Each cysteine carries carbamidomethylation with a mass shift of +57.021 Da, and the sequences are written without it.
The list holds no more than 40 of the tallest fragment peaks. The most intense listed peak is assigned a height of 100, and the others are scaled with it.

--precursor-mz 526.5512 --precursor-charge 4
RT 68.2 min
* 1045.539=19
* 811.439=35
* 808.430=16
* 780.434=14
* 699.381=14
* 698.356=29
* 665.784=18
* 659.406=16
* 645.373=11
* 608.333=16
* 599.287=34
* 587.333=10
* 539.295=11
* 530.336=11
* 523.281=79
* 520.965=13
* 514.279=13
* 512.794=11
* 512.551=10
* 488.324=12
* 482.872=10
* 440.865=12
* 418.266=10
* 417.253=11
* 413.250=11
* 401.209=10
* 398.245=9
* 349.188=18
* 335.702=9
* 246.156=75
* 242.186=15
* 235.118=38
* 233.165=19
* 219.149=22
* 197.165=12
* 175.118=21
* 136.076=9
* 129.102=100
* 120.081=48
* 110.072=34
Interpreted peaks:
- y1 +R, 175.12
- y2 +A, 246.16
- y5 +THD, 599.29
- y6 +V, 698.36
- y7 +L, 811.44
- y9 +PH, 1045.54
- y9²⁺, 523.28
- y9³⁺, 349.19
- y11²⁺ +GI, 608.33
- y14²⁺ +GTK[+114.0429], 808.43
- y14³⁺, 539.30
- b2 +KI, 242.19
- b4 +FV, 488.32
- y9-H2O²⁺, 514.28
- int(PH), 235.12
- int(K[+114.0429]GI), 413.25
- H immonium, 110.07
- F immonium, 120.08
First choice: KIFVGTK[+114.0429]GIPHLVTHDAR
Est. probability: 99%
Theoretical neutral mass: 2102.1749 Da
Share of listed intensity explained: 59%
Bond coverage: 9 of 17
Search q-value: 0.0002
Protein's organism: Homo sapiens
Neutral mass: 2102.176 Da

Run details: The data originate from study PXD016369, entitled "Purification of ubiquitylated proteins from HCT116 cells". The sample was prepared from Homo sapiens. Experimental condition: strain: HCT116; material: cells; health: colon carcinoma; treatment: untreated; dose: 0 M; time: 0 min; extract: di-Gly peptide enrichment of TUBE-captured ubiquitylated proteins. Digested with trypsin. The data come from Q Exactive.